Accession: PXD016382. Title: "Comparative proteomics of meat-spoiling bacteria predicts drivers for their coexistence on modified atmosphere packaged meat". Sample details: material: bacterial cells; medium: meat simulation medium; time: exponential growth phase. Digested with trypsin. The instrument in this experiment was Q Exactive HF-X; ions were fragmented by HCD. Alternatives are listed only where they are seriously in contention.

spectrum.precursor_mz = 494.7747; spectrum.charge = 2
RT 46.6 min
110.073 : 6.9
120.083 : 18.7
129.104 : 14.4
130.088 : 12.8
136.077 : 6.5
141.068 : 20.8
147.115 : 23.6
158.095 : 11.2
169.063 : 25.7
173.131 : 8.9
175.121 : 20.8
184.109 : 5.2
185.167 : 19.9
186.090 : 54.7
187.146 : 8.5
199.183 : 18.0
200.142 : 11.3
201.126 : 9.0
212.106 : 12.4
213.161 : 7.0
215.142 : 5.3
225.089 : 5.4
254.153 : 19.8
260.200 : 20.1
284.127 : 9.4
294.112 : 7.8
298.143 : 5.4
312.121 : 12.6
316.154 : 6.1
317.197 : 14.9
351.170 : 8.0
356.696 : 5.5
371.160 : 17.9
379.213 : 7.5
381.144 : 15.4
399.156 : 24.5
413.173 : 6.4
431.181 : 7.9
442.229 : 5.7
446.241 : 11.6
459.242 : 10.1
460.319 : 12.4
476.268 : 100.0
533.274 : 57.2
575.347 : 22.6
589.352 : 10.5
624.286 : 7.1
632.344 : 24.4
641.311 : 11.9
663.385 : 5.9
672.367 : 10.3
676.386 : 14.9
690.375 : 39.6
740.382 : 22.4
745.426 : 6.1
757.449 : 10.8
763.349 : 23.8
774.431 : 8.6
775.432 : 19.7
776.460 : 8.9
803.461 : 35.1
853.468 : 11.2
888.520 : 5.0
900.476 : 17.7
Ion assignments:
* 147.115 = y1 +K
* 260.200 = y2 +L
* 460.319 = y4 +SL
* 575.347 = y5 +D
* 690.375 = y6 +S[Formyl]
* 803.461 = y7 +L
* 186.090 = b2 +AN
* 129.104 = y1-H2O
* 130.088 = y1-NH3
* 672.367 = y6-H2O
* 900.476 = y8-NH3
* 169.063 = b2-NH3
* 158.095 = a2
* 298.143 = int. DSL-H2O
* 316.154 = int. DSL
* 431.181 = int. LS[Formyl]DS
Best hit: ANLS[Formyl]DSLLK (confidence 0.90)
Error: +11.3 ppm; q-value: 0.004; Precursor neutral mass: 987.535 Da